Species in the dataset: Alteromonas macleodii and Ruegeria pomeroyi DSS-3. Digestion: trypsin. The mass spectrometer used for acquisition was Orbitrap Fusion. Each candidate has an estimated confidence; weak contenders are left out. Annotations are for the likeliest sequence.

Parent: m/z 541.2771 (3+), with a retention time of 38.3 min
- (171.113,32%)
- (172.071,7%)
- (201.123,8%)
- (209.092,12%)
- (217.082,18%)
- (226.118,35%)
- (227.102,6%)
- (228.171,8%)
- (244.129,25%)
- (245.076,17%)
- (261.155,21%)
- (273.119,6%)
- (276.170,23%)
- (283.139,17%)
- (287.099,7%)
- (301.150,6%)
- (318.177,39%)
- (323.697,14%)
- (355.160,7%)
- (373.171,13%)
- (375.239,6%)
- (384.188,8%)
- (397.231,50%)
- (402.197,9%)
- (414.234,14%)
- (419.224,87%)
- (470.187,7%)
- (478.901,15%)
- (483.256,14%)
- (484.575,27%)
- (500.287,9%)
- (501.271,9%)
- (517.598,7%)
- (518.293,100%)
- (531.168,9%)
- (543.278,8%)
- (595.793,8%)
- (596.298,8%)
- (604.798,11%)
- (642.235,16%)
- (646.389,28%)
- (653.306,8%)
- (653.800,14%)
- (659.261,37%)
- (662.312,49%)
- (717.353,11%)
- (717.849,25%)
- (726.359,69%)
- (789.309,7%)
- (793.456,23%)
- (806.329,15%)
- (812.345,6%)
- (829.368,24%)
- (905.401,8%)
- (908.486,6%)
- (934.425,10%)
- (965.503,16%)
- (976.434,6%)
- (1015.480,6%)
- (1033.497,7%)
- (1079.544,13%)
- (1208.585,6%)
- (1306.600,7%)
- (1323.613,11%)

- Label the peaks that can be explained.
  y2 261.155 | y3 318.177 | y4 419.224 | y5 518.293 | y6 646.389 | y6^2 323.697 | y7 793.456 | y7^2 397.231 | y8 908.486 | y9 965.503 | y9^2 483.256 | y10 1079.544 | y11 1208.585 | y11^2 604.798 | y12 1323.613 | y12^2 662.312 | y13^2 726.359 | y13^3 484.575 | y14^3 517.598 | b2 171.113 | b4 414.234 | b5 543.278 | b8 829.368 | b9 976.434 | y2-NH3 244.129 | y3-NH3 301.150 | y4-NH3 402.197 | y5-H2O 500.287 | y5-NH3 501.271 | y11-H2O^2 595.793 | y12-NH3 1306.600 | y12-H2O^2 653.306 | y12-NH3^2 653.800 | y13-H2O^2 717.353 | y13-NH3^2 717.849 | b8-NH3 812.345 | int(NG) 172.071 | int(VT) 201.123 | int(DE-CO) 217.082 | int(VK) 228.171 | int(DE) 245.076 | int(TGN) 273.119 | int(FK) 276.170 | int(NGD) 287.099 | int(KDE-H2O) 355.160 | int(KDE) 373.171 | int(FKV) 375.239 | y11-H2O^2+i 596.298

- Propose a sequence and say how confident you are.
  AVKDENGDFKVTGNK
Match confidence: high, 99%